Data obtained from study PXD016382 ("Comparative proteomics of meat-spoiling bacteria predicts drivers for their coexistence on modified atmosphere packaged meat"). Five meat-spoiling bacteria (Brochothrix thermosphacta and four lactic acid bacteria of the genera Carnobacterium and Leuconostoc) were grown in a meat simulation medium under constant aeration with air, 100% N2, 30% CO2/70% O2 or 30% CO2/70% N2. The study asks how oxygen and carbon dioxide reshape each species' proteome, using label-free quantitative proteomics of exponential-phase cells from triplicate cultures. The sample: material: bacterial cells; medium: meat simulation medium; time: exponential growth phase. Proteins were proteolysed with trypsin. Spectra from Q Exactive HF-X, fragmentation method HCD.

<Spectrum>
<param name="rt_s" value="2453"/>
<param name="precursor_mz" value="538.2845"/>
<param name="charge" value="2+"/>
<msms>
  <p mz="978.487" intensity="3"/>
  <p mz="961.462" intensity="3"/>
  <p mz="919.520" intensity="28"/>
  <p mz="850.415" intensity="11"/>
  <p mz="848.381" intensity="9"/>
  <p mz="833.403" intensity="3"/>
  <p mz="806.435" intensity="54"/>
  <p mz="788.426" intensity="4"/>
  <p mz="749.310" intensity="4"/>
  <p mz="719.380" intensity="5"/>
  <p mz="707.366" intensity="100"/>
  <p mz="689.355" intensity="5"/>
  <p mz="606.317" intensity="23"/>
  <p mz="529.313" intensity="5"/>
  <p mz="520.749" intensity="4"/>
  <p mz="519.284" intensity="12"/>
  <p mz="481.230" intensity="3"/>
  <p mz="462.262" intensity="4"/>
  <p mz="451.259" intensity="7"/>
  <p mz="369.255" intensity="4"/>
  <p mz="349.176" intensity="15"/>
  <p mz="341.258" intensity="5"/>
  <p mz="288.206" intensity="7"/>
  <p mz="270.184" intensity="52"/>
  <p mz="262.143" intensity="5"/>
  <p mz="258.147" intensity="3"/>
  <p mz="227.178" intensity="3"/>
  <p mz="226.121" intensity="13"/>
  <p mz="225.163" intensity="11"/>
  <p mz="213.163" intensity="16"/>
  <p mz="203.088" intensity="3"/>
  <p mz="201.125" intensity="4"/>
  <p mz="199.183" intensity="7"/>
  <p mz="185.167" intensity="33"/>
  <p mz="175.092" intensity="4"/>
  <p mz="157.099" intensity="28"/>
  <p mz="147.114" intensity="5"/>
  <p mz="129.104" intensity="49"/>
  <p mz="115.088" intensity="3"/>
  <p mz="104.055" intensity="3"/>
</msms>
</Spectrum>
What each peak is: 147.114 y(1) +K | 203.088 b(2) +MA | 129.104 y(1)-H2O | 201.125 y(2)-NH3 | 175.092 a(2) | 104.055 immonium M
Putative peptide: MAAELNDIAK, probability 60%